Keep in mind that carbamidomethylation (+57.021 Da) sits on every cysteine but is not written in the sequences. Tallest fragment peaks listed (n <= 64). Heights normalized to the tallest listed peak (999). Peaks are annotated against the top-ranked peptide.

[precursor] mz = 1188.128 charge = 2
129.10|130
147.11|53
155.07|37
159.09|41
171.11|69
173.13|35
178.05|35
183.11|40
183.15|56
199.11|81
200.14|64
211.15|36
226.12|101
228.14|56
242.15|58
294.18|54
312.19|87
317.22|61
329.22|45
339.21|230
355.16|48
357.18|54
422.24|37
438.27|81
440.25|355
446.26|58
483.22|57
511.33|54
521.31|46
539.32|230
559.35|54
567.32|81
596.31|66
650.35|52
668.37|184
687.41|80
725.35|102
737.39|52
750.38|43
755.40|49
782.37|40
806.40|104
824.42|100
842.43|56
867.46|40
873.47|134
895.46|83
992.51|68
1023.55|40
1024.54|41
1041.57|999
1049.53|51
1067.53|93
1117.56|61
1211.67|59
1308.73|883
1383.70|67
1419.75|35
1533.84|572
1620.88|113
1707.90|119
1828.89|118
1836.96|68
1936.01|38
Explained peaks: 1041.57 -> y10, 1308.73 -> y13, 1533.84 -> y15, 440.25 -> b4, 339.21 -> PIQ internal, 539.32 -> b5, 668.37 -> b6, 873.47 -> y8, 129.10 -> y1-18, 1707.90 -> y17, 1620.88 -> y16, 226.12 -> PQ internal, 824.42 -> b8-18, 312.19 -> b3, 567.32 -> PIQVE internal, 438.27 -> PIQV internal, 199.11 -> b2, 687.41 -> y6, 171.11 -> a2, 1836.96 -> y18, 596.31 -> PAGEQL internal, 200.14 -> QV-28 internal, 317.22 -> y3, 1211.67 -> y12, 446.26 -> y4, 242.15 -> IQ internal, 483.22 -> PAGEQ internal, 183.15 -> PI-28 internal, 842.43 -> b8, 228.14 -> QV internal, 511.33 -> a5, 294.18 -> b3-18, 357.18 -> QVE internal, 559.35 -> y5, 147.11 -> y1, 650.35 -> b6-18, 737.39 -> b7-18, 1049.53 -> b10-18, 755.40 -> b7, 355.16 -> PAGE internal, 521.31 -> b5-18, 1024.54 -> y10-17, 1023.55 -> y10-18, 1936.01 -> y19, 422.24 -> b4-18, 211.15 -> PI internal, 1419.75 -> y14-17
Plausible peptides:
* TPIQVESSPQPGLPAGEQLEGLK [very high]
Mods: none; Elemental formula: C104H171N27O36; Theoretical neutral mass: 2374.2380 Da; Cleavages seen: 16 of 22; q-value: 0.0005; Measured neutral mass: 2374.241 Da; Residues the ladder does not order: T1-P2, P9-Q10, G12-L13, P14-A15, G16-E17, G21-L22

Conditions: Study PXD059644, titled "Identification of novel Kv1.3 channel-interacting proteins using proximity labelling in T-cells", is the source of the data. The sample was sourced from Homo sapiens. Conditions of this sample: strain: Jurkat clone E6-1; material: cells; medium: RPMI-1640 with 10% FBS. The protease used was trypsin. The mass spectrometer used for acquisition was Q Exactive. The peak lists were processed by MaxQuant, which moves fragments of known charge to their 1+ m/z.